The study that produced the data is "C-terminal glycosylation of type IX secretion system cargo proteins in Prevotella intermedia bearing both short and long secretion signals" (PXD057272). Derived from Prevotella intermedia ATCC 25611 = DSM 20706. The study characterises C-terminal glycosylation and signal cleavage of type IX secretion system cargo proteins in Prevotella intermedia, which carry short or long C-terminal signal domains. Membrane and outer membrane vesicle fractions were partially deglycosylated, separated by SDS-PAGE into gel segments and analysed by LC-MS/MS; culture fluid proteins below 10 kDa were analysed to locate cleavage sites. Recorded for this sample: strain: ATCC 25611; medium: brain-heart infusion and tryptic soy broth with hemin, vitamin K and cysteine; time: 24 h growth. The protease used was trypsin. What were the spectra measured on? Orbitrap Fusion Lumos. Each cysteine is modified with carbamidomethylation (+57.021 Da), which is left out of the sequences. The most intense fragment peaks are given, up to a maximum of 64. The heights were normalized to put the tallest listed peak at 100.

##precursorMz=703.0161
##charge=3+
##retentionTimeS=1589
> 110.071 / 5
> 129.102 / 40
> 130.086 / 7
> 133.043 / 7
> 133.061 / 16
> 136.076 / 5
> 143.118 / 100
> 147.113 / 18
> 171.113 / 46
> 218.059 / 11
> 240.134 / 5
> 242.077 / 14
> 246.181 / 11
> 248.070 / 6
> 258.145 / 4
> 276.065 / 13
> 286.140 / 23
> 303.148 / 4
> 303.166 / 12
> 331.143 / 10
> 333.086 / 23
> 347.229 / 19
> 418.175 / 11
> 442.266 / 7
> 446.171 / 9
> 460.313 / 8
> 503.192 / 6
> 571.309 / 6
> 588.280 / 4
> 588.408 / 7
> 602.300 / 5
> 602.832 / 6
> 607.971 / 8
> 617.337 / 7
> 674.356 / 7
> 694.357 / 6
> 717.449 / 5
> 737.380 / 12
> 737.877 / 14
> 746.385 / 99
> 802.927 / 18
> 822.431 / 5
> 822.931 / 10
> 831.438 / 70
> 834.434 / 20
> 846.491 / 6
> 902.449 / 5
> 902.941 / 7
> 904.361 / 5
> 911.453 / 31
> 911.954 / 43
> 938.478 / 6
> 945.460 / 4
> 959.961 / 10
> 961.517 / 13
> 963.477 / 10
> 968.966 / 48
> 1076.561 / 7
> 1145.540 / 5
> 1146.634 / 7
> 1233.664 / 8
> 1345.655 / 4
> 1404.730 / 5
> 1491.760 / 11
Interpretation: GLDCGISGNSGKDEEKLTVK, probability 99%
Modifications: only the fixed ones | Mass error: +0.1 ppm | Matched intensity: 85% | Bonds covered: 17 of 19 | Measured neutral mass: 2106.026 Da
Fragment assignments: 147.113 = y1, 246.181 = y2, 347.229 = y3, 460.313 = y4, 588.408 = y5, 717.449 = y6, 846.491 = y7, 961.517 = y8, 1146.634 = y10, 1233.664 = y11, 617.337 = y11 2+, 674.356 = y12 2+, 1404.730 = y13, 1491.760 = y14, 746.385 = y14 2+, 802.927 = y15 2+, 831.438 = y16 2+, 911.453 = y17 2+, 607.971 = y17 3+, 968.966 = y18 2+, 171.113 = b2, 286.140 = b3, 446.171 = b4, 503.192 = b5, 129.102 = y1-H2O, 130.086 = y1-NH3, 694.357 = y13-NH3 2+, 737.380 = y14-H2O 2+, 737.877 = y14-NH3 2+, 822.431 = y16-H2O 2+, 822.931 = y16-NH3 2+, 902.449 = y17-H2O 2+, 902.941 = y17-NH3 2+, 959.961 = y18-H2O 2+, 143.118 = a2, 258.145 = a3, 418.175 = a4, 218.059 = int CG, 248.070 = int DC-CO, 276.065 = int DC, 331.143 = int CGI, 333.086 = int DCG, 133.043 = imm(C(cam)), 911.954 = y17 2+ iso1
Another precursor seems to contribute: AEKIEPYVDNVK (2+, m/z 702.87): 442.266 = b4, 571.309 = b5, 834.434 = y7, 963.477 = y8, 1076.561 = y9